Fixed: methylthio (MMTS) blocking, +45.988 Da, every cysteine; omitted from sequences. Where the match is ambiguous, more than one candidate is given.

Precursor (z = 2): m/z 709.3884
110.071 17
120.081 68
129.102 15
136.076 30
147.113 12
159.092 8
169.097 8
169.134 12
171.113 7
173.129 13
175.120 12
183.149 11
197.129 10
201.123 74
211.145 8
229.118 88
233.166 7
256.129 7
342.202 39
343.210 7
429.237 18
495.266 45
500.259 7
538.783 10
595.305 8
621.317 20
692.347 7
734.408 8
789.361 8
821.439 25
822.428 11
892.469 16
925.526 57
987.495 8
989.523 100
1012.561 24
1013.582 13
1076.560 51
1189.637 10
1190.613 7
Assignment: DLLSPASIWLM[Oxidation]R
Est. probability: 90%
Molecular formula: C64H104N16O18S; Precursor error: +13.2 ppm; Share of listed intensity explained: 69%; Organism: Rattus norvegicus; Order taken from the database: D1-L2, W9-M11
Marked peaks:
110.071 17 ?
120.081 68 ?
129.102 15 ?
136.076 30 ?
147.113 12 ?
159.092 8 imm W
169.097 8 internal-PA
169.134 12 ?
171.113 7 ?
173.129 13 ?
175.120 12 y1
183.149 11 ?
197.129 10 ?
201.123 74 a2
211.145 8 ?
229.118 88 b2
233.166 7 ?
256.129 7 internal-SPA
342.202 39 b3
343.210 7 ?
429.237 18 b4
495.266 45 y8++
500.259 7 ?
538.783 10 y9++
595.305 8 ?
621.317 20 y4
692.347 7 ?
734.408 8 y5
789.361 8 ?
821.439 25 y6
822.428 11 ?
892.469 16 y7
925.526 57 y8-CH4SO
987.495 8 ?
989.523 100 y8
1012.561 24 y9-CH4SO
1013.582 13 ?
1076.560 51 y9
1189.637 10 y10
1190.613 7 ?

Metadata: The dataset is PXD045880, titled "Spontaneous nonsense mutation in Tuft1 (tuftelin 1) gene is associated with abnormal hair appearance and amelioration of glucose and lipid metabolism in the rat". Derived from Rattus norvegicus. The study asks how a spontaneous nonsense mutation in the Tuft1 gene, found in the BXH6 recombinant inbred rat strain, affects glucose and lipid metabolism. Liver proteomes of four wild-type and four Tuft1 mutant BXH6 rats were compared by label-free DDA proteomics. Proteins were subjected to digestion with trypsin. The spectra come from Orbitrap Exploris 480, and fragmentation was by HCD.